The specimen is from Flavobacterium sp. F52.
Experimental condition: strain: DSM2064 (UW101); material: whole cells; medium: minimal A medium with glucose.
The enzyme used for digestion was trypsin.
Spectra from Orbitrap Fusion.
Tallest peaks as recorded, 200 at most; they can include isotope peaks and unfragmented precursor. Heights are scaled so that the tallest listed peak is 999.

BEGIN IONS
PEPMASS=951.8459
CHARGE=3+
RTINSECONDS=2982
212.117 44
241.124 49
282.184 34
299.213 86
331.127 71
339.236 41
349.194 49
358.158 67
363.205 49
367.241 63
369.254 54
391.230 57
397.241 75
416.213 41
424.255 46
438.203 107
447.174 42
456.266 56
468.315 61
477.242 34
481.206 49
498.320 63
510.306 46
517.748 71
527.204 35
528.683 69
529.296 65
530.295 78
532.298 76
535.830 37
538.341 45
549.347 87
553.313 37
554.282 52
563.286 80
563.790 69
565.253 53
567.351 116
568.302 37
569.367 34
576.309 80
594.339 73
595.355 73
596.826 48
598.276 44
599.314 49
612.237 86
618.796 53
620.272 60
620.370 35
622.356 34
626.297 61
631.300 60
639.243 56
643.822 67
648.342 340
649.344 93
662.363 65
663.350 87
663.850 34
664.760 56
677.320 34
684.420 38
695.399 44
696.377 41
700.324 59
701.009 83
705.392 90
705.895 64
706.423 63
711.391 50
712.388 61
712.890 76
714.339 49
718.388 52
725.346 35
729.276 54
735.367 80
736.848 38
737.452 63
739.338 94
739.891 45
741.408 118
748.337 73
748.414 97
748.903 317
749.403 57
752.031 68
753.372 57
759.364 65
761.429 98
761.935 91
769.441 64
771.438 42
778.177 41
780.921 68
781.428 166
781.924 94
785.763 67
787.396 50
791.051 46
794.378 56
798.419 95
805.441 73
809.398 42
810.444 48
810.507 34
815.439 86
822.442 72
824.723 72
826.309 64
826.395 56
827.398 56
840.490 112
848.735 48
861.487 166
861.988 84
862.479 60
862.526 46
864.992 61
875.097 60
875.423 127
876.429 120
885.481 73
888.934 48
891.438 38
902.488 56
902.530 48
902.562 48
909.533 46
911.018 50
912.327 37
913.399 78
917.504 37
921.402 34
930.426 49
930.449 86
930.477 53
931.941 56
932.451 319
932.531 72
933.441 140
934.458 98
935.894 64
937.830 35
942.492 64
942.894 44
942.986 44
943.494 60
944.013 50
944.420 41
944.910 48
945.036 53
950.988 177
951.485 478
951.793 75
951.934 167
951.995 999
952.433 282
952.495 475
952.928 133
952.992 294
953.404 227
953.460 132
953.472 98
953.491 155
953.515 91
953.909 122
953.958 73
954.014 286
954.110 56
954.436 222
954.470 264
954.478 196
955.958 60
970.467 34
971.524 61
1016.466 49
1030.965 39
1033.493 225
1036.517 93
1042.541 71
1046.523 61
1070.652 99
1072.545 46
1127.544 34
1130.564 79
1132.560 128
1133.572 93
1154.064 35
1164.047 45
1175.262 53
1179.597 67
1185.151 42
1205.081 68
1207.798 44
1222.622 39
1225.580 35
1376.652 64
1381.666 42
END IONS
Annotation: y3+ = 349.19; y5+ = 565.25; y8+ = 875.42; y9+ = 932.45; y10+ = 1033.49; y11+ = 1132.56; y16++ = 815.44; b4+ = 397.24; b6+ = 567.35; b8+ = 737.45; b10+ = 909.53; y10-NH3+ = 1016.47; b6-H2O+ = 549.35; y8+ isotope = 876.43; y11+ isotope = 1133.57
First choice: TVPVGILGTAEDATLGLIVTGPNVESAMK
Estimated probability: 90%
Modifications: none | Elemental formula: C125H213N31O42S | Calculated monoisotopic mass: 2852.5205 Da